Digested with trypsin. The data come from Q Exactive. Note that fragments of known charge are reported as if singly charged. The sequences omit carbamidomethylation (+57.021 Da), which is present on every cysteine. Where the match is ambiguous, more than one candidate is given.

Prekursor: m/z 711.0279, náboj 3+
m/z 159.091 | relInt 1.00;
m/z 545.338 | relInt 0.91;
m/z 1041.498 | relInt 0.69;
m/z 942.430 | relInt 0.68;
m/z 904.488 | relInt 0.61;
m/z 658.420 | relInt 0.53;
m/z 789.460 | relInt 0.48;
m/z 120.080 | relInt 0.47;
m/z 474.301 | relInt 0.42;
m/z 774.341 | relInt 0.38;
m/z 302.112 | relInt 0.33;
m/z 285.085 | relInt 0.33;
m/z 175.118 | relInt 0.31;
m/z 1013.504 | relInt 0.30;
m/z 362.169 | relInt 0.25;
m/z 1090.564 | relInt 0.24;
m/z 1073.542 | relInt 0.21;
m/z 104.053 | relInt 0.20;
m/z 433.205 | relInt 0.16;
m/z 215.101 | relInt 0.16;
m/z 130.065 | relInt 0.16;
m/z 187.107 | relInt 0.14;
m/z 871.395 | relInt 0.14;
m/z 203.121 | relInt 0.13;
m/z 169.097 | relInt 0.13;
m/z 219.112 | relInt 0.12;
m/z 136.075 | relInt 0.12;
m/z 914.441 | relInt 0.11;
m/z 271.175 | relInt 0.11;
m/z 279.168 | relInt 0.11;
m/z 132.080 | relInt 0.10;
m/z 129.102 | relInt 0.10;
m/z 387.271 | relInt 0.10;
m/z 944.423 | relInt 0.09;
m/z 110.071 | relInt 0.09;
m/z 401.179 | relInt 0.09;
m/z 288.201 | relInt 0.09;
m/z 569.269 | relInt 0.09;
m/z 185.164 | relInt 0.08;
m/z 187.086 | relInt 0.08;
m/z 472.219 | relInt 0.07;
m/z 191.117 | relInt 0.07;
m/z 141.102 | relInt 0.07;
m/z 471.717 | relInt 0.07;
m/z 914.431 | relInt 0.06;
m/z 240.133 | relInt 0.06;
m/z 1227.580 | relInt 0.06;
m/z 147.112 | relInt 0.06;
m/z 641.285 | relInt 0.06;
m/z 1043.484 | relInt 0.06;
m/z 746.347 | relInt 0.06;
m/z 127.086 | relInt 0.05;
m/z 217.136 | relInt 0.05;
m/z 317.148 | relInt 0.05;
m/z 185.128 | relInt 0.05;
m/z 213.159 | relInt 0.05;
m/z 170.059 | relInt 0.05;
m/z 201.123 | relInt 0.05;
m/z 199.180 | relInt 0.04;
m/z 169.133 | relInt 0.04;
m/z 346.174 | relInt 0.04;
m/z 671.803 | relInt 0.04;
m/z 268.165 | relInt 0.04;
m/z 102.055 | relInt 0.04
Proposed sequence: MVEREEPAVWDMLASVIR (99%)
Chemical formula: C93H151N25O28S2
Calculated monoisotopic mass: 2130.0602 Da
Precursor mass error: +0.8 ppm
Cleavages seen: 12 of 17
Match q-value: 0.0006
Observed mass: 2130.062 Da
Peak identities:
m/z 159.091 | relInt 1.00 | id imm(W);
m/z 545.338 | relInt 0.91 | id y5;
m/z 1041.498 | relInt 0.69 | id b9;
m/z 942.430 | relInt 0.68 | id b8;
m/z 904.488 | relInt 0.61 | id y8;
m/z 658.420 | relInt 0.53 | id y6;
m/z 789.460 | relInt 0.48 | id y7;
m/z 120.080 | relInt 0.47 | id ?;
m/z 474.301 | relInt 0.42 | id y4;
m/z 774.341 | relInt 0.38 | id b6;
m/z 302.112 | relInt 0.33 | id internal WD;
m/z 285.085 | relInt 0.33 | id ?;
m/z 175.118 | relInt 0.31 | id y1;
m/z 1013.504 | relInt 0.30 | id a9;
m/z 362.169 | relInt 0.25 | id ?;
m/z 1090.564 | relInt 0.24 | id y9;
m/z 1073.542 | relInt 0.21 | id y9-17;
m/z 104.053 | relInt 0.20 | id imm(M);
m/z 433.205 | relInt 0.16 | id ?;
m/z 215.101 | relInt 0.16 | id ?;
m/z 130.065 | relInt 0.16 | id ?;
m/z 187.107 | relInt 0.14 | id internal SV;
m/z 871.395 | relInt 0.14 | id b7;
m/z 203.121 | relInt 0.13 | id a2;
m/z 169.097 | relInt 0.13 | id internal PA;
m/z 219.112 | relInt 0.12 | id ?;
m/z 136.075 | relInt 0.12 | id ?;
m/z 914.441 | relInt 0.11 | id ?;
m/z 271.175 | relInt 0.11 | id y2-17;
m/z 279.168 | relInt 0.11 | id ?;
m/z 132.080 | relInt 0.10 | id ?;
m/z 129.102 | relInt 0.10 | id ?;
m/z 387.271 | relInt 0.10 | id y3;
m/z 944.423 | relInt 0.09 | id ?;
m/z 110.071 | relInt 0.09 | id ?;
m/z 401.179 | relInt 0.09 | id internal VWD;
m/z 288.201 | relInt 0.09 | id y2;
m/z 569.269 | relInt 0.09 | id internal PAVWD;
m/z 185.164 | relInt 0.08 | id internal VI-28;
m/z 187.086 | relInt 0.08 | id ?;
m/z 472.219 | relInt 0.07 | id internal AVWD;
m/z 191.117 | relInt 0.07 | id ?;
m/z 141.102 | relInt 0.07 | id internal PA-28;
m/z 471.717 | relInt 0.07 | id b8^2;
m/z 914.431 | relInt 0.06 | id a8;
m/z 240.133 | relInt 0.06 | id ?;
m/z 1227.580 | relInt 0.06 | id b10;
m/z 147.112 | relInt 0.06 | id ?;
m/z 641.285 | relInt 0.06 | id ?;
m/z 1043.484 | relInt 0.06 | id ?;
m/z 746.347 | relInt 0.06 | id a6;
m/z 127.086 | relInt 0.05 | id ?;
m/z 217.136 | relInt 0.05 | id ?;
m/z 317.148 | relInt 0.05 | id ?;
m/z 185.128 | relInt 0.05 | id internal LA;
m/z 213.159 | relInt 0.05 | id internal VI;
m/z 170.059 | relInt 0.05 | id ?;
m/z 201.123 | relInt 0.05 | id ?;
m/z 199.180 | relInt 0.04 | id ?;
m/z 169.133 | relInt 0.04 | id ?;
m/z 346.174 | relInt 0.04 | id ?;
m/z 671.803 | relInt 0.04 | id b11^2;
m/z 268.165 | relInt 0.04 | id internal PAV;
m/z 102.055 | relInt 0.04 | id imm(E)